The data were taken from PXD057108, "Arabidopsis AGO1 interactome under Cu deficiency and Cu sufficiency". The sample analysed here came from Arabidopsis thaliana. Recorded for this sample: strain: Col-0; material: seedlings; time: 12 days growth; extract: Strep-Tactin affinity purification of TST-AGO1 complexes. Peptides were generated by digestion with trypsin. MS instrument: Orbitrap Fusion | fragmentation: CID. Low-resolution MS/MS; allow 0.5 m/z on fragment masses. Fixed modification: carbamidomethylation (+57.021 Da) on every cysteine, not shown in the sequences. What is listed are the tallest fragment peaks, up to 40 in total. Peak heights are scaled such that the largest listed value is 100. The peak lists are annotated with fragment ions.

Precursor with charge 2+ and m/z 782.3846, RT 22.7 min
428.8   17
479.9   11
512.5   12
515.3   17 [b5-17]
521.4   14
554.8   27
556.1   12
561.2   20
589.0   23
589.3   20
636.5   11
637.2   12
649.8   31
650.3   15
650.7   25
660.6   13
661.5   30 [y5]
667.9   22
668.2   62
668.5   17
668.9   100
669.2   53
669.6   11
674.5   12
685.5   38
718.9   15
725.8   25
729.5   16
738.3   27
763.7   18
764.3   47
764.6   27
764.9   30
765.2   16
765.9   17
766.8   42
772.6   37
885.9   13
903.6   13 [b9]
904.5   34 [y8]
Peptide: KDSSNKGADNQLMR
Assignment confidence: unlikely, 35%
Competing matches: DSSNKGADNQLMRK (unlikely, 20%)